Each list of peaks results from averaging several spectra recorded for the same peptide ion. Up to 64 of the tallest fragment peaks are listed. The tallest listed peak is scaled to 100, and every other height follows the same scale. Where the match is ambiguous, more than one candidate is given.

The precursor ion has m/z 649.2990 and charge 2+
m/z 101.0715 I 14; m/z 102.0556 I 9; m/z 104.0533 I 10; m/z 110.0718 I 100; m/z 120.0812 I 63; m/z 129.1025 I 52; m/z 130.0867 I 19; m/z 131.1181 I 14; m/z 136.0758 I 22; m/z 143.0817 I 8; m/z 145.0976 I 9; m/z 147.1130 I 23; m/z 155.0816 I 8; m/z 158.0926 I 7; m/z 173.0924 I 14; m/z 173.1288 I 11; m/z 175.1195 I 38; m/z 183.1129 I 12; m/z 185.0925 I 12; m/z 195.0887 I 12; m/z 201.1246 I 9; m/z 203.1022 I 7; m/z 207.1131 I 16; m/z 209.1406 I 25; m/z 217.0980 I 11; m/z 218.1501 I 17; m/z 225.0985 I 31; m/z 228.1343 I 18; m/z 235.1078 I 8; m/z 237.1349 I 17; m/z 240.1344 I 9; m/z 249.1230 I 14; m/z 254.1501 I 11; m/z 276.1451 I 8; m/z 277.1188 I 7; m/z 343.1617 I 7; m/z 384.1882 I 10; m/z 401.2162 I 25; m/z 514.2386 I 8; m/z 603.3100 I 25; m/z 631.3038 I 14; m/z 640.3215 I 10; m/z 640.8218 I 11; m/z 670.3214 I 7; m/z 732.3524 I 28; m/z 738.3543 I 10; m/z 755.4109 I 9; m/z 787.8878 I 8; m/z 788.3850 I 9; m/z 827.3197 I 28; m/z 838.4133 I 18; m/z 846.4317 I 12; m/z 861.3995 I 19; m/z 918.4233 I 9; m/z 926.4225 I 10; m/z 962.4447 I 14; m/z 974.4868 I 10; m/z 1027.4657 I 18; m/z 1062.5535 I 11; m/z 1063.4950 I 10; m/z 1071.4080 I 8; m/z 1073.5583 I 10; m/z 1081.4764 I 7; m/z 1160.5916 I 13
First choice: FSTTETTEPER
Probability: 99%
Other contenders: none
Mods: none
Share of listed intensity explained: 26%
Order taken from the database: F1-S2, T7-E8, P9-E10
Labelled peaks: E immonium at 102.0556; F immonium at 120.0812; y1-NH3 at 158.0926; y1 at 175.1195; a2 at 207.1131; b2-H2O at 217.0980; b2 at 235.1078; y3-NH3 at 384.1882; y3 at 401.2162; y5 at 631.3038; y6 at 732.3524; y7 at 861.3995; y8 at 962.4447; y9 at 1063.4950

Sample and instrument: Sampled organism(s): Escherichia coli. For these spectra the fragmentation method was HCD.